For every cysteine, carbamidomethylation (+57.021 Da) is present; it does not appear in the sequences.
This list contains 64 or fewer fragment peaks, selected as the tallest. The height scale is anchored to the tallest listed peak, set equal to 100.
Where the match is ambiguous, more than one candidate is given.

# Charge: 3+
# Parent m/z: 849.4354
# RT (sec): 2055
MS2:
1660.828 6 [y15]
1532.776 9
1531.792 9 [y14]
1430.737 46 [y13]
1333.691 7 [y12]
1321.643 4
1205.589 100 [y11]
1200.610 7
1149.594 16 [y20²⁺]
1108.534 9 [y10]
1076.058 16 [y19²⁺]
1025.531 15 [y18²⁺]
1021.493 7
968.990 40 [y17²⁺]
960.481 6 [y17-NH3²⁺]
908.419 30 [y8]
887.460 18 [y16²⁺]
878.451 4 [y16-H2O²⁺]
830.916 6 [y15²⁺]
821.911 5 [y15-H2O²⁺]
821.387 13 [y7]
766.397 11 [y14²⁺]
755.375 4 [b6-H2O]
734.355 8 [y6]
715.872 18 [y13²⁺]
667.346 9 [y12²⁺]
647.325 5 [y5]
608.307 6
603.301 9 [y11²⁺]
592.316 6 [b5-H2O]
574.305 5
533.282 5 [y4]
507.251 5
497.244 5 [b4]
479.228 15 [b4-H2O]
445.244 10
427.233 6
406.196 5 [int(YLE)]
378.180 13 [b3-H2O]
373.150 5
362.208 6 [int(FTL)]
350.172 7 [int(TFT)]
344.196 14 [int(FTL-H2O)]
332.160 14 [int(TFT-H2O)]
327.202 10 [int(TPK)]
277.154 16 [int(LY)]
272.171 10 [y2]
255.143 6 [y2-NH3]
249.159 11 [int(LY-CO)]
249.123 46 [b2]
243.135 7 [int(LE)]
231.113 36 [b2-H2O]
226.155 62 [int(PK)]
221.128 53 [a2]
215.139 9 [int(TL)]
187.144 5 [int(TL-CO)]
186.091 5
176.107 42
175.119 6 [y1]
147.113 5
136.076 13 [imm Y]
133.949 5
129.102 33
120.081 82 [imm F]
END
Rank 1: FTFTLYLETPKPSISSSNFNPR (confidence 99%)
Elemental formula: C118H176N28O35
Protein: Pregnancy-specific beta-1-glycoprotein 7 (PSG7, Q13046)
Observed mass: 2545.284 Da
Order not shown by the fragments: F1-T2, S13-I14, F19-N20

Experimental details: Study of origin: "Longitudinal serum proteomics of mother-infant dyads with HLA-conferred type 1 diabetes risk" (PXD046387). Material from Homo sapiens was analysed. Sample conditions: material: serum; clinical group: HLA-conferred type 1 diabetes risk; time: time of delivery. Protein digestion was performed with trypsin. Instrument: Q Exactive HF, HCD.